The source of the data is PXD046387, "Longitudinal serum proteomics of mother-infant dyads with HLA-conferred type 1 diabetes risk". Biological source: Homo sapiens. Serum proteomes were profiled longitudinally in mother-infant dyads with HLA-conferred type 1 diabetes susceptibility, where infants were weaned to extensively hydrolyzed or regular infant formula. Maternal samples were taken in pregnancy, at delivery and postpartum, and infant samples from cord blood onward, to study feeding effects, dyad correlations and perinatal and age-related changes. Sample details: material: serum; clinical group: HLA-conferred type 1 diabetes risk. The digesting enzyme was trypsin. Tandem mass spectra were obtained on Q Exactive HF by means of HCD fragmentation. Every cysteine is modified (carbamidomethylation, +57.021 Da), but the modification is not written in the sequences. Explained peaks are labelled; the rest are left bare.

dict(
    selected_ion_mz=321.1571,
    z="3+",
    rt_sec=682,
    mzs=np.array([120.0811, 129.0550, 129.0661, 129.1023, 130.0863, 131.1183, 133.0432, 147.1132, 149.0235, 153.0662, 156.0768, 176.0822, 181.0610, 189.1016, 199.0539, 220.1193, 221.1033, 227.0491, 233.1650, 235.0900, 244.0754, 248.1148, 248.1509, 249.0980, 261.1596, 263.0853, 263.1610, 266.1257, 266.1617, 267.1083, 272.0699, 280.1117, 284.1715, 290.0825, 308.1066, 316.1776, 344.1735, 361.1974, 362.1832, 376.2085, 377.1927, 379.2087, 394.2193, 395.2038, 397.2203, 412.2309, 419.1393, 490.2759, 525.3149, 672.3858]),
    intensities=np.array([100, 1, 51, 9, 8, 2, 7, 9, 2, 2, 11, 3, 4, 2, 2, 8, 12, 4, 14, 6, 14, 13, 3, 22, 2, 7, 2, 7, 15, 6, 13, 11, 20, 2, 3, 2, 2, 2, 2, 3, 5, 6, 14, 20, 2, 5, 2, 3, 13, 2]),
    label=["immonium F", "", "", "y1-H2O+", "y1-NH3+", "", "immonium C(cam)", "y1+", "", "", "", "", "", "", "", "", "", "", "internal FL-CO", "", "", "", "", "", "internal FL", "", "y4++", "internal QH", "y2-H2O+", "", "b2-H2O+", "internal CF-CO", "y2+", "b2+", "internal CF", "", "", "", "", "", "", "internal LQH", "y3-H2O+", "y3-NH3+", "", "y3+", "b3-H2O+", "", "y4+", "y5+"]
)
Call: ECFLQHK
Chance of being right: 0.99
Other possibilities: none close
Modifications: only the fixed ones
Elemental formula: C42H64N12O12S
Calculated monoisotopic mass: 960.4487 Da
Bond coverage: 5 of 6
Neutral mass: 960.449 Da
Order not shown by the fragments: E1-C2